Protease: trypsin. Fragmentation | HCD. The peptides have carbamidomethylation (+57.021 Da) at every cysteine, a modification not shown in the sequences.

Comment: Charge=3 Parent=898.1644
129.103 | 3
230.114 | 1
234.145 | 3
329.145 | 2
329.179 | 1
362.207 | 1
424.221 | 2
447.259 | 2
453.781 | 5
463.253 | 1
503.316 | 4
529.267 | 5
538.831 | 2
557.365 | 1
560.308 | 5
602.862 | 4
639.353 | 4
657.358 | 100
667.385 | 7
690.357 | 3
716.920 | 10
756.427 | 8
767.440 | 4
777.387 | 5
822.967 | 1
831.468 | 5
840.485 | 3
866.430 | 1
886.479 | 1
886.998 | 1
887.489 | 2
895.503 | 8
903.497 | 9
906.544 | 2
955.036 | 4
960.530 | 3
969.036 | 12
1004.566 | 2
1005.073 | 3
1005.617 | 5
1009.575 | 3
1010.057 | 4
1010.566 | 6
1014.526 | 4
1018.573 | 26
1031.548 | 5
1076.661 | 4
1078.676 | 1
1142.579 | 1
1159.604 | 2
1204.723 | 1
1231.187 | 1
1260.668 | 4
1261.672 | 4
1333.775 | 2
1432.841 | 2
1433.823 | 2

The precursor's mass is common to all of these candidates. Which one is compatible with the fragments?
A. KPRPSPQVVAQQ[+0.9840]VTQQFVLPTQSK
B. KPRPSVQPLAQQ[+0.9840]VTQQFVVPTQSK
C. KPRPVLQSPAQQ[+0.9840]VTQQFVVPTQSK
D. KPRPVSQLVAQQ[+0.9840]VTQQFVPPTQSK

The answer is D.

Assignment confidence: 98%
Peak assignments: 129.103 is y1-18; 230.114 is internal-TQ; 234.145 is y2; 329.145 is internal-AQQ[+0.9840]; 329.179 is y6^2; 362.207 is y3; 424.221 is internal-PPTQ; 453.781 is b8^2; 463.253 is y4; 503.316 is b9^2; 538.831 is b10^2; 560.308 is y5; 602.862 is b11^2; 639.353 is y6-18; 657.358 is y6; 667.385 is b12^2; 716.920 is b13^2; 756.427 is y7; 767.440 is b14^2; 822.967 is b15-17^2; 831.468 is b15^2; 886.479 is y8-17; 886.998 is b16-17^2; 895.503 is b16^2; 903.497 is y8; 906.544 is b8; 960.530 is b17-17^2; 969.036 is b17^2; 1005.617 is b9; 1009.575 is b18-18^2; 1010.057 is b18-17^2; 1010.566 is b18-17^2 iso1; 1014.526 is y18^2; 1018.573 is b18^2; 1031.548 is y9; 1076.661 is b10; 1142.579 is y10-17; 1159.604 is y10; 1204.723 is b11; 1260.668 is y11; 1261.672 is y11 iso1; 1333.775 is b12; 1432.841 is b13